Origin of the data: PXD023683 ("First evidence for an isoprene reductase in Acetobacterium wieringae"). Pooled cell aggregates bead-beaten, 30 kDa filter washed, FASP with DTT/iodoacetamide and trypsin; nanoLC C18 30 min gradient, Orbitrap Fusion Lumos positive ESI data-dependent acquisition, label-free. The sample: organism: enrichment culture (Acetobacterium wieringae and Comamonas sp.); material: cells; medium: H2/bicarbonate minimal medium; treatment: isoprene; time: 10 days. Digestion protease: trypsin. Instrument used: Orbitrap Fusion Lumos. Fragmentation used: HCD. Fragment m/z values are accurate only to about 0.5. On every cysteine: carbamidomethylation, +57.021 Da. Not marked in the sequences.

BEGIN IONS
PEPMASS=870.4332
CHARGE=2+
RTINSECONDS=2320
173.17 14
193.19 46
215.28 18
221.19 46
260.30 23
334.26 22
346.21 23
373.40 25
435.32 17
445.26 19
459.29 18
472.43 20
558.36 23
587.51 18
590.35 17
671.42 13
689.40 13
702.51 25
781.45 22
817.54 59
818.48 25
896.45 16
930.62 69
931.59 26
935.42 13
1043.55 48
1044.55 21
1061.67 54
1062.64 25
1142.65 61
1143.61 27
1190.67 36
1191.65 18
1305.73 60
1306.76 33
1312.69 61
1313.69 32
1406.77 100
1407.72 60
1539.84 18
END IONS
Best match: TVGGIGIVFDSEDQFR
Probability: 90%
Alternatives: none
Mods: none
Molecular formula: C77H118N20O26
Intensity explained: 25%
Bond coverage: 6 of 15
Measured neutral mass: 1738.852 Da
Fragment assignments: 173.17 a2+ | 781.45 y6+ | 896.45 y7+ | 1043.55 y8+ | 1044.55 y8+ isotope | 1142.65 y9+ | 1143.61 y9+ isotope | 1312.69 y11+ | 1313.69 y11+ isotope | 1539.84 y14+